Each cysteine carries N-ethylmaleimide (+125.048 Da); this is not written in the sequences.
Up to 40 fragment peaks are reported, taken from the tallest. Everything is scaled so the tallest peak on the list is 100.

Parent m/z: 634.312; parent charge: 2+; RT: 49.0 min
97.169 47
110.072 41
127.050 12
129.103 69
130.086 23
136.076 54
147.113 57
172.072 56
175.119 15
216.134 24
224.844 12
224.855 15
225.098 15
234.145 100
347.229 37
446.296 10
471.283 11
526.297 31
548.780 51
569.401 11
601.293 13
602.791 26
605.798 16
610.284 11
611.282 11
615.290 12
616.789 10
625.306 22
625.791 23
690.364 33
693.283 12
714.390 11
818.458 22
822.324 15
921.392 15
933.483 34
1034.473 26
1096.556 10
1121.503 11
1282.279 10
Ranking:
1) GNYDKDEVLSK (confidence 0.99)
Molecular formula: C54H86N14O21
Calculated monoisotopic mass: 1266.6092 Da
Bond coverage: 10 of 10
Protein match: rRNA biogenesis protein RRP5 (Rrp5, Q9VC94)
Identified fragments: y1-H2O at 129.103, y1-NH3 at 130.086, imm(Y) at 136.076, y1 at 147.113, b2 at 172.072, y2-H2O at 216.134, y2 at 234.145, y3 at 347.229, y4 at 446.296, y9^2 at 548.780, y10^2 at 605.798, precursor-H2O^2 at 625.306, precursor-NH3^2 at 625.791, y6 at 690.364, b6 at 693.283, y7 at 818.458, b7 at 822.324, b8 at 921.392, y8 at 933.483, b9 at 1034.473, y9 at 1096.556, b10 at 1121.503

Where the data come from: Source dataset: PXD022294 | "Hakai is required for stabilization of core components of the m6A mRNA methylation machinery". The sample comes from Drosophila melanogaster. The sample: strain: S2R+; material: cells; genotype: control knockdown (lacZ dsRNA). The sample was digested using trypsin. Note that the data were acquired on Q Exactive Plus with HCD fragmentation.